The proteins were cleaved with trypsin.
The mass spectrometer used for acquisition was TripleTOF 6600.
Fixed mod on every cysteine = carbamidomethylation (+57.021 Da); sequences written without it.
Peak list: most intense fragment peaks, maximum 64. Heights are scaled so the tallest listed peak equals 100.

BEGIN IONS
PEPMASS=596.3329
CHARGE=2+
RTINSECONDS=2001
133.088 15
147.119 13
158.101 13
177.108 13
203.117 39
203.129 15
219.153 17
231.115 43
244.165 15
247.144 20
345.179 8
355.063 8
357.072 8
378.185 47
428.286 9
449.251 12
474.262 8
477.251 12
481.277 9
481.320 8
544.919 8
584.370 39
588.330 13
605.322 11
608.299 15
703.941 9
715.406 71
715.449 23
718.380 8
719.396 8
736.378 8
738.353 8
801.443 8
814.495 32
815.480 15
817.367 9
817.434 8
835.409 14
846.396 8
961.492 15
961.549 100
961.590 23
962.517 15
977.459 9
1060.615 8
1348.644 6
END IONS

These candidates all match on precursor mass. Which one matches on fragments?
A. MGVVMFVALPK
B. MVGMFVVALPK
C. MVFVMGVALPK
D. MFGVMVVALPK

Candidate C. The matched b and y ions number 4 for A, 7 for B, 13 for C and 4 for D.

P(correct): 0.99
Fragment matches: a2 at 203.117, b2 at 231.115, y2 at 244.165, internal VF at 247.144, b3 at 378.185, y4 at 428.286, b4 at 477.251, y9^2 at 481.277, y6 at 584.370, b5 at 608.299, y7 at 715.406, y8 at 814.495, b8 at 835.409, y9 at 961.549, y10 at 1060.615